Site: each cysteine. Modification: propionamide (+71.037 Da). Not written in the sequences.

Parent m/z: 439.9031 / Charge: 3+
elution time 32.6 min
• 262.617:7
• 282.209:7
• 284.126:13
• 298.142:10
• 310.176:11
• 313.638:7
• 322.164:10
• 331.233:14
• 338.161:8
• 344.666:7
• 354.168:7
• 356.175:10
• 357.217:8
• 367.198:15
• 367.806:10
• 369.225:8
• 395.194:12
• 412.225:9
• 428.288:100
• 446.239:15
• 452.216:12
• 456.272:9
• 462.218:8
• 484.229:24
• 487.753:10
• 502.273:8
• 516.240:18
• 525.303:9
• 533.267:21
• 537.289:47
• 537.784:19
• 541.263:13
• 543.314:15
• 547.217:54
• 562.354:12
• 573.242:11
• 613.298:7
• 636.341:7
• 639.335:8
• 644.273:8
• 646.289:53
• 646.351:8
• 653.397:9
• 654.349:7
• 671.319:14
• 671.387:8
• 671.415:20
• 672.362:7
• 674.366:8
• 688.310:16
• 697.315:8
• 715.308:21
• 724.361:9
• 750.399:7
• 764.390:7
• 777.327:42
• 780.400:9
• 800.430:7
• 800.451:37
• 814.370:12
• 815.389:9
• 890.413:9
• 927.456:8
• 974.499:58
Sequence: IMVCEKDPALK
Chance of being right: 0.99
Modifications: only the fixed ones | Chemical formula: C57H100N14O17S2 | Precursor error: +3.2 ppm | Explained intensity: 39% | Cleavages seen: 7 of 10 | Protein: Ciliary neurotrophic factor receptor subunit alpha (CNTFR, P26992) | Location: 151-161 | Observed mass: 1316.687 Da | Residues the ladder does not order: I1-M2, A9-K11
Assigned peaks: 284.126 = DPA internal; 331.233 = y3; 428.288 = y4; 487.753 = y8(2+); 525.303 = y5-H2O; 537.289 = y9(2+); 543.314 = y5; 547.217 = CEKD internal; 653.397 = y6-H2O; 671.415 = y6; 800.451 = y7; 890.413 = b7; 974.499 = y8

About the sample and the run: Organism: Homo sapiens. Sample conditions: material: cerebral cortex; clinical group: Alzheimer disease; extract: sarkosyl-insoluble fraction. Protease for the digest: trypsin. The instrument was timsTOF Pro.